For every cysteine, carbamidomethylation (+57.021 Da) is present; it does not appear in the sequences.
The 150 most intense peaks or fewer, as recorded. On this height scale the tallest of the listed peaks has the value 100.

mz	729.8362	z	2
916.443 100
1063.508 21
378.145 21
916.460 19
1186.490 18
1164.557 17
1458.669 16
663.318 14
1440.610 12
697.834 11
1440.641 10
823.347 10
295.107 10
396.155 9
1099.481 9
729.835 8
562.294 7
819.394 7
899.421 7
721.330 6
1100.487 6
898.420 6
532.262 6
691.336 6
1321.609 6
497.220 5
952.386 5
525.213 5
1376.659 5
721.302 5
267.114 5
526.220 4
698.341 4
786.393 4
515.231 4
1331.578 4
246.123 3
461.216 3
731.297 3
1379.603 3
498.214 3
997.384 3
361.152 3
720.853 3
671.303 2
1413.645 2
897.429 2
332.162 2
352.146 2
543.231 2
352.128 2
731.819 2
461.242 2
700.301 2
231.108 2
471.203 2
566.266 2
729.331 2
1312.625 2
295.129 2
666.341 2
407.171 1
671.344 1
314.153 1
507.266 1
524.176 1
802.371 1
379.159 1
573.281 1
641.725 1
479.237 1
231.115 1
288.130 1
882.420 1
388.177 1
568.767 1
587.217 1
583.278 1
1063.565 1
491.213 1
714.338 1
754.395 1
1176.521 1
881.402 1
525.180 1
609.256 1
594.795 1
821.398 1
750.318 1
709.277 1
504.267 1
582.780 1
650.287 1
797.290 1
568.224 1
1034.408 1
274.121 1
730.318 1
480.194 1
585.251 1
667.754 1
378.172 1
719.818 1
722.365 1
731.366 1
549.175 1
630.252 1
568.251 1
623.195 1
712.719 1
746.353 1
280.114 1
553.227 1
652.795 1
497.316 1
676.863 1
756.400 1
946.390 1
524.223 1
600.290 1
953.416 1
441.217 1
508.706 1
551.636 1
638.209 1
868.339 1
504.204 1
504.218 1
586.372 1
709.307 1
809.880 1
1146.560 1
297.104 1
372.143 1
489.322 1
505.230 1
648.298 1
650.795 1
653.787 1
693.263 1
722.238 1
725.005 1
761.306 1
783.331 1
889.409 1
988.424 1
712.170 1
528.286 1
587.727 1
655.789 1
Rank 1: M(ox)FTFPQETNTAR
Chance of being right: 99%
PTMs: oxidation on M1
Chemical formula: C63H95N17O21S
Theoretical neutral mass: 1457.6609 Da
Precursor mass error: -2.1 ppm
Explained intensity: 48%
Bond coverage: 7 of 11
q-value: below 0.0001
Measured neutral mass: 1457.658 Da
Peak identities: 916.44: y8+, 1063.51: y9+, 378.15: b3-H2O+, 1164.56: y10+, 697.83: parent-CH4SO++, 295.11: b2+, 396.16: b3+, 729.84: parent++, 562.29: y5+, 819.39: y7+, 899.42: y8-NH3+, 721.33: parent-NH3++, 898.42: y8-H2O+, 532.26: y9++, 691.34: y6+, 525.21: b4-H2O+, 267.11: a2+, 698.34: parent-CH4SO++ iso1, 515.23: a4+, 543.23: b4+, 461.24: y4+, 802.37: y7-NH3+, 583.28: y10++ iso1, 750.32: b6-H2O+, 582.78: y10++, 1146.56: y10-H2O+

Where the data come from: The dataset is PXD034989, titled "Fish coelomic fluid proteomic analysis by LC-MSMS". The peptides result from digestion with trypsin. Measured on timsTOF Pro.